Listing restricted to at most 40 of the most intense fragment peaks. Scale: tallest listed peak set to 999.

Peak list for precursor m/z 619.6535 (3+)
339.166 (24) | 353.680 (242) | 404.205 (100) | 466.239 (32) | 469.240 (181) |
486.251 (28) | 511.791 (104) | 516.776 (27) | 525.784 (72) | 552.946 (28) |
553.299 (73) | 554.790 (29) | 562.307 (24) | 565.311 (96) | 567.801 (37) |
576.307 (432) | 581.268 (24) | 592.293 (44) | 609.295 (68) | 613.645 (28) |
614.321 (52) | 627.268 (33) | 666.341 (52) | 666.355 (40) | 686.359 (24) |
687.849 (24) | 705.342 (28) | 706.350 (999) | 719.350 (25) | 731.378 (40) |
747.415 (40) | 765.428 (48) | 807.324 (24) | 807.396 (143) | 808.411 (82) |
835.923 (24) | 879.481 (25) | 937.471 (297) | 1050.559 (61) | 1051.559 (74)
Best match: TNIHVTVGDITPGQNYK
ID confidence: confident
Modifications: none; Monoisotopic mass: 1855.9428 Da; Share of listed intensity explained: 79%; Backbone bonds with an ion: 8 of 16; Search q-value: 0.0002; Observed mass: 1855.939 Da
Assignments:
609.295 → y5
706.350 → y6
353.680 → y6²⁺
807.396 → y7
404.205 → y7²⁺
466.239 → b4
565.311 → b5
666.355 → b6
765.428 → b7
937.471 → b9
469.240 → b9²⁺
1050.559 → b10
525.784 → b10²⁺
576.307 → b11²⁺
687.849 → y13-NH3²⁺
747.415 → b7-H2O
516.776 → b10-H2O²⁺
567.801 → b11-NH3²⁺
613.645 → precursor-H2O³⁺
1051.559 → b10 13C

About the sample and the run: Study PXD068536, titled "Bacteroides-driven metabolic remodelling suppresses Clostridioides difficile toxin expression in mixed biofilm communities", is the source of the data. In terms of species, the sample is from Phocaeicola dorei CL02T00C15. Sample conditions: strain: CL02T00C15; medium: SAB+ broth. The peptides result from digestion with trypsin. The spectra were recorded on timsTOF Pro.